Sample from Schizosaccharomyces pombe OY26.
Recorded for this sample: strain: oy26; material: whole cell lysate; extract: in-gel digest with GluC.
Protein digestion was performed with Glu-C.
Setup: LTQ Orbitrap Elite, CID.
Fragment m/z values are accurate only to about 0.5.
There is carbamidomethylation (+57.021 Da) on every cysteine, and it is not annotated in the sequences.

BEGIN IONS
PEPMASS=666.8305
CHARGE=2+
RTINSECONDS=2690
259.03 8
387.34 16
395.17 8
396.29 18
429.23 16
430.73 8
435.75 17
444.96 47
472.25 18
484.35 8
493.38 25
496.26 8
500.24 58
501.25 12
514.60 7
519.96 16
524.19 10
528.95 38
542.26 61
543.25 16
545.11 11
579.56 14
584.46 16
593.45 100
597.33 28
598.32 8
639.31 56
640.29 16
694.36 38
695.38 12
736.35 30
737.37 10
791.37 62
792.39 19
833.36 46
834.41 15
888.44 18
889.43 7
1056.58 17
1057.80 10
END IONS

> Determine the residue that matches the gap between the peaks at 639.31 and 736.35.
The two peaks differ by 97.04; this matches proline (P), residue mass 97.05.

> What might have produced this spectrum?
GTGGRAPPPPPAEE
Posterior probability: 0.99
Other candidates: -

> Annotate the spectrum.
  593.45 b13^2
  791.37 b9
  542.26 y5
  500.24 b6
  639.31 y6
  444.96 b10^2
  833.36 y8
  694.36 b8
  528.95 b12^2
  736.35 y7
  597.33 b7
  493.38 b11^2
  792.39 b9 iso1
  888.44 b10
  472.25 a6
  396.29 b9^2
  1056.58 b12
  543.25 y5 iso1
  429.23 b5
  640.29 y6 iso1
  834.41 y8 iso1
  501.25 b6 iso1
  695.38 b8 iso1
  524.19 y5-H2O
  737.37 y7 iso1
  598.32 b7 iso1
  259.03 y2-H2O
  484.35 b11-H2O^2
  889.43 b10 iso1

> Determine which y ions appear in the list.
y5, y6, y7 and y8.

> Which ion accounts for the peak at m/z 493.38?
The ion at m/z 493.38 is b11^2, corresponding to the first 11 residues (GTGGRAPPPPP), charge 2+.